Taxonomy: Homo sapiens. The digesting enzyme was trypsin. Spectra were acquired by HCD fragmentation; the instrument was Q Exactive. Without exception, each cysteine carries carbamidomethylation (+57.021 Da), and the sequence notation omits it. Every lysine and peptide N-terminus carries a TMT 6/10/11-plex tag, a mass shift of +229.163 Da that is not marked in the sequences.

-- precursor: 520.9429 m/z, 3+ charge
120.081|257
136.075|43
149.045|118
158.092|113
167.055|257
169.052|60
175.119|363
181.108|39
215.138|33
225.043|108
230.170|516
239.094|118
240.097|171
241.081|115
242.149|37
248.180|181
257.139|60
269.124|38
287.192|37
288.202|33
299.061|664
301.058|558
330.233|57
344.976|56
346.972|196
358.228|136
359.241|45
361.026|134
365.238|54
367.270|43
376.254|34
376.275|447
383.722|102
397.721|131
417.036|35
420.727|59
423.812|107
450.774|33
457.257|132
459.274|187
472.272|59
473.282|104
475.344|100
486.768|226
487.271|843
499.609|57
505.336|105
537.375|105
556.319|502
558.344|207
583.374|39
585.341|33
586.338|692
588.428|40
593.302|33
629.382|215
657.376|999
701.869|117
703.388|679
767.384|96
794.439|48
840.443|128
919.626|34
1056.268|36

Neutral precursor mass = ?
1559.807 Da, found by subtracting 1.00728 from the m/z and multiplying the difference by 3.

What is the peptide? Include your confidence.
  GAEVAHFM(ox)NALR | 99%

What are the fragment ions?
120.081 [F immonium]; 158.092 [y1-NH3]; 175.119 [y1]; 230.170 [intact tag]; 287.192 [b1]; 288.202 [y2]; 330.233 [a2]; 358.228 [b2]; 359.241 [y3]; 397.721 [b6^2+]; 459.274 [a3]; 473.282 [y4]; 487.271 [b3]; 499.609 [p-CH4SO^3+]; 556.319 [y5-CH4SO]; 558.344 [a4]; 586.338 [b4]; 629.382 [a5]; 657.376 [b5]; 703.388 [y6-CH4SO]; 767.384 [y6]; 794.439 [b6]; 840.443 [y7-CH4SO]

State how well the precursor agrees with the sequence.
A theoretical m/z of 520.9433 puts the error at -0.8 ppm.

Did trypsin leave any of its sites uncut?
None were missed.